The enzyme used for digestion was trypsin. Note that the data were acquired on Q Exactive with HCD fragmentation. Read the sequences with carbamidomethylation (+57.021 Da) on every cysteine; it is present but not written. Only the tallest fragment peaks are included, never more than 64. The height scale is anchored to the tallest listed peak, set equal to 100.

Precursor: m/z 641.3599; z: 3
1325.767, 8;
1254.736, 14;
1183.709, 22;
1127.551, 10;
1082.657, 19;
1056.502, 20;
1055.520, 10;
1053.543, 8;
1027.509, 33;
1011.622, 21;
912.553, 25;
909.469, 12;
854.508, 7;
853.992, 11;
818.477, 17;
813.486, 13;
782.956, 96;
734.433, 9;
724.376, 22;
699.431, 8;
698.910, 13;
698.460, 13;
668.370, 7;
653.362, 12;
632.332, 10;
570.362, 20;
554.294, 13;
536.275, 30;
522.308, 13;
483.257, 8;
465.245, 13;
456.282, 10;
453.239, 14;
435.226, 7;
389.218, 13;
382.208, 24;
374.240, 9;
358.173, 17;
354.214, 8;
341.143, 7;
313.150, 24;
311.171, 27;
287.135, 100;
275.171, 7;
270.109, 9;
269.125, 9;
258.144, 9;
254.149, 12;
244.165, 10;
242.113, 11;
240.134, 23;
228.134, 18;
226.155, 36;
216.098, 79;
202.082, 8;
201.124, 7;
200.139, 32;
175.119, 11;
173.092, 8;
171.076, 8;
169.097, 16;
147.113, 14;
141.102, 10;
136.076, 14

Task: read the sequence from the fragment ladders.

Precursor m/z 641.3599 at 3+ works out to 1921.058 Da neutral mass.

From the C-terminus, the y series, with water plus one proton (19.018) as its origin:
y1 147.113: +128.095 = K
y2 275.171: +128.058 = Q
y3 374.240: +99.069 = V
y5 570.362: +196.122 = a gap consistent with P + V
y6 698.460: +128.098 = K
y7 813.486: +115.026 = D
y8 912.553: +99.067 = V
y9 1011.622: +99.069 = V
y10 1082.657: +71.035 = A
y11 1183.709: +101.052 = T
y12 1254.736: +71.027 = A
y13 1325.767: +71.031 = A
The whole peptide (MH+) lies 596.30 above the last y ion, matching an unresolved gap

b ladder (N-terminus first), start = proton (1.007):
b2 216.098: +215.091 = a gap consistent with N + T, or Q + S
b3 287.135: +71.037 = A
b4 358.173: +71.038 = A

From b 358.173, y 1325.767 and the neutral mass: 239.13 = an unresolved gap

The steps fix [215.091 Da]AA[239.13 Da]AATAVVDK[196.122 Da]VQK, where a mass stands for residues that they leave open.

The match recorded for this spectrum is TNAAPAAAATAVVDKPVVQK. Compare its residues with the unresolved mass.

215.091: TN, 215.091 by calculation
239.13: PAA, 239.127 by calculation
196.122: PV, 196.121 by calculation
Whole peptide: calculated 1921.063 Da, measured 1921.058.

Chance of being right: 99%
Annotation: b3+ at 287.14, y16++ at 782.96, b2+ at 216.10, internal KP at 226.16, internal VQ-CO at 200.14, internal AAPA at 311.17, y8+ at 912.55, internal PAAAA at 382.21, internal AAP at 240.13, y11+ at 1183.71, y9+ at 1011.62, y5+ at 570.36, y10+ at 1082.66, internal VQ at 228.13, b4+ at 358.17, y17++ at 818.48, internal AP at 169.10, y12+ at 1254.74, y1+ at 147.11, y7+ at 813.49, y6+ at 698.46, y14++ at 698.91, y18++ at 853.99, internal AP-CO at 141.10, y4-NH3+ at 456.28, y15++ at 734.43, b3-H2O+ at 269.13, b3-NH3+ at 270.11, y2-NH3+ at 258.14, y3+ at 374.24, internal PAAAAT at 483.26, y13+ at 1325.77, internal AT at 173.09, b4-NH3+ at 341.14, y2+ at 275.17